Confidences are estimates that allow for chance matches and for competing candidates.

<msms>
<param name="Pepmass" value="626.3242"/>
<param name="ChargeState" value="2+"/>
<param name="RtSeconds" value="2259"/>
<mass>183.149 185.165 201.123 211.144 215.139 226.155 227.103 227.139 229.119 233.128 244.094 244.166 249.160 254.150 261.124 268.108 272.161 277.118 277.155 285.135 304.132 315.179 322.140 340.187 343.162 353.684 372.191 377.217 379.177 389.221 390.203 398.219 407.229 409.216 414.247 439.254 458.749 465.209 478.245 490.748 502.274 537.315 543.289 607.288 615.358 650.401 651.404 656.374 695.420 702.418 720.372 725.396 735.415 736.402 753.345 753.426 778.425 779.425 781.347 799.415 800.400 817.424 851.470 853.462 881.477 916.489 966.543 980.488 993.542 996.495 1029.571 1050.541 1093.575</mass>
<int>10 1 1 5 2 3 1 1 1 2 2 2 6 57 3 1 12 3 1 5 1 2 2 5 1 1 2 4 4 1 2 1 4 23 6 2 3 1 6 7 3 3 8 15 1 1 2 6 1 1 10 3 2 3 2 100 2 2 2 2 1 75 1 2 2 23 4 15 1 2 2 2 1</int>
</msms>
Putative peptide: GTIYPIEVGM[Oxidation]R
Estimated confidence: secure, 99%
Next best: none
Precursor error: +0.7 ppm
Intensity explained: 85%
Backbone bonds with an ion: 7 of 10
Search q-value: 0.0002
Protein: Phosphomethylpyrimidine synthase (thiC, Q8KCH9)
Position in protein: 25-35
Precursor neutral mass: 1250.634 Da
Residues whose order the peaks leave open: G1-T2, G9-R11
Annotation:
183.149 → int PI-CO
201.123 → int EV-CO
211.144 → int PI
215.139 → int TI
229.119 → int EV
233.128 → int YP-CO
244.166 → a3
249.160 → int IY-CO
254.150 → b3-H2O
261.124 → int YP
272.161 → b3
277.155 → int IY
304.132 → int VGM[Oxidation]
315.179 → y3-CH4SO
340.187 → int PIE
377.217 → y7-CH4SO²⁺
379.177 → y3
409.216 → y7²⁺
414.247 → y4-CH4SO
439.254 → int PIEV
458.749 → y8-CH4SO²⁺
478.245 → y4
490.748 → y8²⁺
543.289 → y5-CH4SO
607.288 → y5
656.374 → y6-CH4SO
720.372 → y6
753.426 → y7-CH4SO
799.415 → y7-H2O
800.400 → y7-NH3
817.424 → y7
916.489 → y8-CH4SO
980.488 → y8
1029.571 → y9-CH4SO
1093.575 → y9
Looks chimeric with: GYKLENATM[Oxidation]AYLGQAAR/3 at m/z 624.98, with y5 502.274, y6 615.358, y7 778.425, y9 996.495

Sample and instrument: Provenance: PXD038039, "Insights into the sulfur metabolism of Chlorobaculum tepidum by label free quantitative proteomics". Sample organism: Chlorobaculum tepidum TLS. Conditions of this sample: material: extracellular sulfur globules; time: 20 hours post incubation. Proteolytic enzyme: trypsin. Ion dissociation was performed by HCD.